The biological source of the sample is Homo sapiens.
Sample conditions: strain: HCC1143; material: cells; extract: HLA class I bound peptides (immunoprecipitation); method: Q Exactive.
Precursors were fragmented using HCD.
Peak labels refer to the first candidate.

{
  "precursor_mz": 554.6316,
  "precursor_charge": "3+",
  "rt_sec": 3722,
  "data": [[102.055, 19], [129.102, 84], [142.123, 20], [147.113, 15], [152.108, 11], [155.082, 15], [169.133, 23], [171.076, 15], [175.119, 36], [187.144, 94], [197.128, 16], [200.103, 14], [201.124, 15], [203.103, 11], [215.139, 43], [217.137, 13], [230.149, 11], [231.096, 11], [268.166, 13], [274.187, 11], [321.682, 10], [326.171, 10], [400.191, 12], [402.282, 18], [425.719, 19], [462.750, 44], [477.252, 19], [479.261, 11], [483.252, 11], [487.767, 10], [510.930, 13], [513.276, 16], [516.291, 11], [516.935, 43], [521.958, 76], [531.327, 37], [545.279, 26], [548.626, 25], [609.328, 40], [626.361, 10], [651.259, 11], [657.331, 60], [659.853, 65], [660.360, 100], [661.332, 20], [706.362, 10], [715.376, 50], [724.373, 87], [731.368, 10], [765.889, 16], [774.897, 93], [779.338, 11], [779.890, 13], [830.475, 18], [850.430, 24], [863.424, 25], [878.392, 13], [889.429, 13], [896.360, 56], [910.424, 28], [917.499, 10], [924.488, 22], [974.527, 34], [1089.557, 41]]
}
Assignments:
mz,ion
175.119,y1
274.187,y2
402.282,y3
531.327,y4
830.475,y7
917.499,y8
974.527,y9
487.767,y9^2
1089.557,y10
545.279,y10^2
609.328,y11^2
659.853,y12^2
724.373,y13^2
483.252,y13^3
774.897,y14^2
516.935,y14^3
215.139,b2
889.429,b9
321.682,y5-18^2
765.889,y14-18^2
197.128,b2-18
326.171,b3-18
187.144,a2
548.626,precursor-18^3
203.103,internal TE-28
230.149,internal TK
231.096,internal TE
102.055,Imm-E
660.360,y12^2 13C
Sequences that fit:
1) LTETKDGSGLEEKVR	99%
Elemental formula: C69H120N20O27
Precursor error: +5.9 ppm
Intensity explained: 54%
Bond coverage: 13 of 14
Protein match: Nuclear autoantigenic sperm protein (NASP, P49321)
Taxon: Homo sapiens